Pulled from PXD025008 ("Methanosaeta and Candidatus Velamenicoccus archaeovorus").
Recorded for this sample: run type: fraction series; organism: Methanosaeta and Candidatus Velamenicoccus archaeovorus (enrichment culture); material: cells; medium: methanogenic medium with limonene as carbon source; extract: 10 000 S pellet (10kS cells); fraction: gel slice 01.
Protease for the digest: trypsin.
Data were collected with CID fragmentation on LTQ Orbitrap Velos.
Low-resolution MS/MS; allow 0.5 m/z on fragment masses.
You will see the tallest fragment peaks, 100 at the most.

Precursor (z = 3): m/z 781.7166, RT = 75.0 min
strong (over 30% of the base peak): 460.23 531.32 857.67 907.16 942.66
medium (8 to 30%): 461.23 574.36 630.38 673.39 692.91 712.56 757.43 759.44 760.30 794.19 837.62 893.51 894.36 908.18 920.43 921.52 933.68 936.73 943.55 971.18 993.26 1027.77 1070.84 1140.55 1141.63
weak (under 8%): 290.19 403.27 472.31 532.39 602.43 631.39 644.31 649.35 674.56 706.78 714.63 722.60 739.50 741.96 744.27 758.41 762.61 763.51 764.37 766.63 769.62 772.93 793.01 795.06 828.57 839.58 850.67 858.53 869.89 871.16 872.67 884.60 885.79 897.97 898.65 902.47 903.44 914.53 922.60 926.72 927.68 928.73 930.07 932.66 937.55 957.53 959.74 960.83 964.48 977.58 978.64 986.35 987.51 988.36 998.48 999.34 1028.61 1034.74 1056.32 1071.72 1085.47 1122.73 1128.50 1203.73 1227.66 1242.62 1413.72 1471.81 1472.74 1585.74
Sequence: ASSLIGDLYGYSEDIEVAGLDR
Probability correct: 99%
Modifications: none | Theoretical neutral mass: 2342.1278 Da | Precursor mass error: +0.1 ppm | Backbone bonds with an ion: 16 of 21 | Order not shown by the fragments: A1-L4, G6-D7, D21-R22
Fragment annotation:
- 942.66: b18 2+
- 460.23: y4
- 907.16: b17 2+
- 857.67: b16 2+
- 531.32: y5
- 759.44: y7
- 936.73: y17 2+
- 1140.55: b11
- 1027.77: b20 2+
- 630.38: y6
- 920.43: b9
- 971.18: b19 2+
- 712.56: y13 2+
- 760.30: y7 M+1
- 1141.63: b11 M+1
- 993.26: y18 2+
- 461.23: y4 M+1
- 757.43: b8
- 933.68: b18-H2O 2+
- 794.19: y14 2+
- 921.52: b9 M+1
- 602.43: y11 2+
- 532.39: y5 M+1
- 977.58: b10
- 472.31: b5
- 987.51: y9
- 902.47: b9-H2O
- 403.27: y3
- 1203.73: y11
- 978.64: b10 M+1
- 1471.81: b14
- 988.36: y9 M+1
- 290.19: y2
- 1227.66: b12
- 631.39: y6 M+1
- 644.31: b7
- 758.41: b8 M+1
- 903.44: b9-H2O M+1
- 1472.74: b14 M+1
- 793.01: b15 2+
- 739.50: b8-H2O